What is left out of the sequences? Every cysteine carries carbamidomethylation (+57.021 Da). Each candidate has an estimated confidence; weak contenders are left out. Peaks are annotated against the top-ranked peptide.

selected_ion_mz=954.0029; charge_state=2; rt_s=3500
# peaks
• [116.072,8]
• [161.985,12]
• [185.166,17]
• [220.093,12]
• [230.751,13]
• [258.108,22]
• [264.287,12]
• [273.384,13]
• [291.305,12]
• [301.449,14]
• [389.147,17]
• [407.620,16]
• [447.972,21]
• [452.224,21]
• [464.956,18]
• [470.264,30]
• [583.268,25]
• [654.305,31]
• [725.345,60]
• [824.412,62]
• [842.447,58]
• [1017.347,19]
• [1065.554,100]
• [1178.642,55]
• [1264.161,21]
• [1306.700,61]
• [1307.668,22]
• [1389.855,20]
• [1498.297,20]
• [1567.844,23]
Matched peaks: a2+ at 185.166 | int. QE at 258.108 | y3+ at 452.224 | b4+ at 470.264 | y4+ at 583.268 | y5+ at 654.305 | y6+ at 725.345 | y7+ at 824.412 | b7+ at 842.447 | y9+ at 1065.554 | y10+ at 1178.642 | y11+ at 1306.700
Proposed peptide: VLQEMQLLQVAAMNYR
Confidence: 0.99
Competing matches: -
Theoretical neutral mass: 1905.9805 Da; Error: +5.6 ppm; Cleavages seen: 9 of 15; Protein: Ral-GDS-related protein (RGL4, Q8IZJ4); Location: 424-439; Species: Homo sapiens

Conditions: The biological material was derived from Homo sapiens. The digestion used trypsin. Fragmentation was done with HCD.